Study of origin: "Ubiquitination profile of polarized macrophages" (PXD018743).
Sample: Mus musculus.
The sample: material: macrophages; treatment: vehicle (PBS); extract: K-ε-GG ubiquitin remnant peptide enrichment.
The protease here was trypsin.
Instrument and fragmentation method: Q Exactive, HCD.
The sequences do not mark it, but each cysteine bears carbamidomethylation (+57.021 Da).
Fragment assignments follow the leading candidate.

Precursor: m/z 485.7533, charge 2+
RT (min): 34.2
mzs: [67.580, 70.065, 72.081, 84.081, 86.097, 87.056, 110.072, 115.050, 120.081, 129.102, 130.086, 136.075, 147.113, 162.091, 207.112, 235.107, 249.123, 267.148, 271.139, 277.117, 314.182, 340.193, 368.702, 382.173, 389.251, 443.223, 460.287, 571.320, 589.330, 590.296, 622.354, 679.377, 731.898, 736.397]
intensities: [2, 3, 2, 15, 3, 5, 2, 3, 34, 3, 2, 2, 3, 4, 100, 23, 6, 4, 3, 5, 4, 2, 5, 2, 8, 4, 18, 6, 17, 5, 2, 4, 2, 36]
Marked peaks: {"147.113": "y1", "389.251": "y2", "460.287": "y3", "589.330": "y4", "736.397": "y5", "368.702": "y5 2+", "235.107": "b2", "382.173": "b3", "129.102": "y1-H2O", "130.086": "y1-NH3", "571.320": "y4-H2O", "207.112": "a2", "249.123": "internal FE-CO", "277.117": "internal FE", "314.182": "internal AK(+114.04)", "443.223": "internal EAK(+114.04)", "590.296": "internal FEAK(+114.04)", "84.081": "imm. K-NH3", "120.081": "imm. F"}
Candidate: SFFEAK(+114.04)K
Confidence: confident, 99%
Modified residues: a diglycine remnant of ubiquitin on K6
Molecular formula: C45H67N11O13
Mass error: +0.1 ppm
Matched intensity: 87%
Backbone bonds with an ion: 5 of 6
Residues whose order the peaks leave open: S1-F2